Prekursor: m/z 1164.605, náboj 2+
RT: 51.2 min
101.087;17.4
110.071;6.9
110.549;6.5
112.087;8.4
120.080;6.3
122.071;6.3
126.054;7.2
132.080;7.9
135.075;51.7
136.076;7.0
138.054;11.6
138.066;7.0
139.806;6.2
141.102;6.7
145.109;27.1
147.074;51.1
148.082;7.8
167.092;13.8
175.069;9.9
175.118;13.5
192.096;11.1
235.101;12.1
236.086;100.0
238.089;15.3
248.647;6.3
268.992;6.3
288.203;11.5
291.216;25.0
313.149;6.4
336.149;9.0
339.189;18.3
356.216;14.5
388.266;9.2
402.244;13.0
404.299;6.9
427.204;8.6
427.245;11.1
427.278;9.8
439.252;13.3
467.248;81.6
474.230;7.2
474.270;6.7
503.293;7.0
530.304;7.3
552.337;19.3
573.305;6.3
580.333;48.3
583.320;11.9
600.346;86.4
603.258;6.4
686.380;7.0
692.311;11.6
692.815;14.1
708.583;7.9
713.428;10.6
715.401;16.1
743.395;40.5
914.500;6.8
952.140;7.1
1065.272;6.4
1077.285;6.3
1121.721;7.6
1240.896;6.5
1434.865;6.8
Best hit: (+144.10)-H(+57.02)QLYIDETVNSNIPTNLR
Confidence: fairly confident
Runners-up: none found
Molecular formula: C98[13C]3H162N29[15N]O33 | Intensity explained: 44% | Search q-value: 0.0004 | Taxon: Homo sapiens | Precursor neutral mass: 2327.195 Da | Order taken from the database: I5-N10, S11-N12
Peak annotations: 175.118 [y1+]; 288.203 [y2+]; 402.244 [y3+]; 503.293 [y4+]; 600.346 [y5+]; 713.428 [y6+]; 914.500 [y8+]; 339.189 [b1+]; 467.248 [b2+]; 580.333 [b3+]; 743.395 [b4+]; 583.320 [y5-NH3+]; 439.252 [a2+]; 552.337 [a3+]; 715.401 [a4+]; 313.149 [int(PTN)]; 110.071 [imm. H]; 112.087 [imm. R-NH3]; 136.076 [imm. Y]; 145.109 [tag ion]

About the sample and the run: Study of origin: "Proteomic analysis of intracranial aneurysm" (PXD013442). Sample species: Homo sapiens. The sample: material: brain vessel tissue; groups in itraq mix: control and three intracranial aneurysm subgroups (pooled). Protein digestion was performed with trypsin. Peptides were fragmented with HCD and the spectra were recorded on LTQ Orbitrap.